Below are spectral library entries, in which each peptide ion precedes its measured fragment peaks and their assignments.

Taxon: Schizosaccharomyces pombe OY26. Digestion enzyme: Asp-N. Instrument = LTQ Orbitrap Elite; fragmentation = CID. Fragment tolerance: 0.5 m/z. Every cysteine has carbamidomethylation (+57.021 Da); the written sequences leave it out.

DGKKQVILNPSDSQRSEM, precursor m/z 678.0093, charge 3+
371.52	12	?
427.87	24	?
434.13	13	?
441.95	29	b8²⁺
444.30	21	?
476.60	14	?
490.21	18	?
498.78	20	b9²⁺
509.93	18	?
518.65	100	y9²⁺
519.32	40	?
575.91	15	y10²⁺
589.68	12	?
605.06	14	?
613.37	18	?
620.35	58	?
622.95	14	?
624.03	17	?
628.53	50	b17³⁺
634.19	18	?
638.25	11	b6-H2O
639.77	45	?
641.14	13	?
642.32	35	?
644.34	14	?
645.26	16	?
646.43	21	?
647.64	22	?
648.31	13	b12²⁺
649.12	85	?
650.58	19	?
652.84	13	?
727.48	16	?
731.42	12	?
734.41	13	?
737.29	35	y6
738.37	14	?
753.51	13	?
767.52	13	?
769.55	22	b7
770.43	11	b7+i
826.77	21	?
835.06	13	?
852.26	40	y7
853.22	13	y7+i
859.27	13	?
864.86	32	?
866.45	17	y15²⁺
867.58	14	?
881.86	16	?
882.50	24	b8
883.54	14	b8+i
884.66	12	?
896.05	12	?
939.25	27	y8
941.63	13	?
942.43	41	b17²⁺
979.43	13	?
996.57	53	b9
997.54	18	b9+i
1036.31	85	y9
1037.32	49	y9+i
1038.54	14	?
1150.37	12	y10
Confidence in the match: 99%

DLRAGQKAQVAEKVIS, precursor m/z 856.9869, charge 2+
385.21	5	b3
410.20	2	?
428.30	2	?
446.23	2	y4
470.27	2	?
513.34	2	b5
534.88	2	?
541.32	4	?
577.29	2	?
584.72	2	?
599.08	2	?
625.51	3	?
627.23	2	?
634.51	7	?
640.68	6	?
641.40	10	b6
642.42	4	b6+i
646.35	2	y6
648.28	2	?
655.54	2	?
676.69	4	?
681.11	2	?
681.74	22	?
682.62	2	?
683.73	3	?
689.57	3	?
690.59	26	?
691.74	2	?
698.70	30	b13²⁺
724.29	2	?
725.43	6	?
726.43	2	?
730.61	5	?
733.58	2	?
734.21	10	y14-H2O²⁺
739.23	80	?
741.55	2	?
746.90	15	?
747.54	15	?
748.26	71	b14²⁺
755.26	8	?
769.34	6	b7
770.46	4	b7+i
782.15	5	?
790.75	15	y15-H2O²⁺
795.79	11	?
799.28	4	?
799.92	19	y15²⁺
804.76	100	b15²⁺
812.44	2	a8
822.40	3	b8-H2O
823.49	2	?
825.54	2	?
868.43	2	?
968.62	5	b9
969.57	2	b9+i
1039.64	3	a10
1040.64	2	?
1067.59	9	b10
1068.59	6	b10+i
1138.67	7	b11
1139.60	3	b11+i
1267.69	6	b12
1268.70	4	b12+i
Confidence in the match: 99%

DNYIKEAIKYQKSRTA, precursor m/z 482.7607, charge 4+
230.04	8	b2
300.22	4	?
314.21	8	?
332.20	19	?
333.21	4	?
381.28	5	?
389.52	11	y10³⁺
393.20	14	b3
403.00	5	?
405.35	4	?
409.08	4	?
417.16	7	?
421.13	5	?
425.50	10	?
426.48	18	?
427.56	10	?
434.32	13	y4
437.02	5	?
437.90	6	?
438.95	6	?
442.06	5	?
443.07	7	?
445.09	9	?
447.08	11	?
448.89	5	?
449.89	17	?
452.47	11	?
454.40	30	?
456.72	8	?
491.65	14	y8²⁺
496.30	5	?
499.69	4	?
507.13	6	?
512.94	29	y13³⁺
529.62	9	?
533.43	8	?
537.22	7	?
539.75	7	?
545.83	7	?
548.11	24	y9²⁺
561.53	9	?
562.40	5	?
567.22	100	y14³⁺
568.30	7	?
570.42	6	?
574.65	6	?
575.52	14	?
577.80	9	?
583.61	27	y10²⁺
584.99	5	?
594.27	12	?
599.43	7	?
600.37	7	?
602.82	6	?
603.80	4	?
605.05	5	?
605.66	16	?
609.06	17	?
620.08	4	?
638.97	6	?
647.63	5	?
648.26	29	y11²⁺
664.40	7	?
712.26	10	y12²⁺
Confidence in the match: 99%